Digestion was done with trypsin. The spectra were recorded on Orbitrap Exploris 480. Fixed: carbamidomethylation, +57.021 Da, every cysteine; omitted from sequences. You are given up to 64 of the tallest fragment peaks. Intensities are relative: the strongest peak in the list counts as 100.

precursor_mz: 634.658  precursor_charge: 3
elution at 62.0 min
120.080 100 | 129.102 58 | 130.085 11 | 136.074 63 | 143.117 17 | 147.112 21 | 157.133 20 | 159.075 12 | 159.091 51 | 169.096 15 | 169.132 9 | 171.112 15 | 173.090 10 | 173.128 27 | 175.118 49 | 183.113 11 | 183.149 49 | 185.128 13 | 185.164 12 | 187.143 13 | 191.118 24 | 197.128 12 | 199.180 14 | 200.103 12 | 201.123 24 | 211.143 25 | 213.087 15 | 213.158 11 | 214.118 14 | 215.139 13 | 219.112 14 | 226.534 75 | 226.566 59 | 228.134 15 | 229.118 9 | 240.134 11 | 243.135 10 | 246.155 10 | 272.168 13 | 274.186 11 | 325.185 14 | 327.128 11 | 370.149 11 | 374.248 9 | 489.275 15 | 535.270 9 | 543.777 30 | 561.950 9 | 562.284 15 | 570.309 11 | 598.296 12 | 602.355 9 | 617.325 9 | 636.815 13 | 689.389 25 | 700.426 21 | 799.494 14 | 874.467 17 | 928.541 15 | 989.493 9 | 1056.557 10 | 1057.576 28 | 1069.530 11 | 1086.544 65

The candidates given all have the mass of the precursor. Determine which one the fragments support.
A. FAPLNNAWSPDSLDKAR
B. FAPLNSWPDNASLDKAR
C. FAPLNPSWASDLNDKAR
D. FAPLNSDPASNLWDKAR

B

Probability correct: 99%
Peak labels:
imm(F)	120.080
imm(W)	159.091
y1	175.118
a2	191.118
b2	219.112
y2	246.155
internal PLN	325.185
internal PDN	327.128
y3	374.248
y4	489.275
y10^2+	543.777
y15^3+	561.950
y15^3+ isotope	562.284
internal PLNSW	598.296
y5	602.355
y11^2+	636.815
y6	689.389
y8	874.467
y9	989.493
y10	1086.544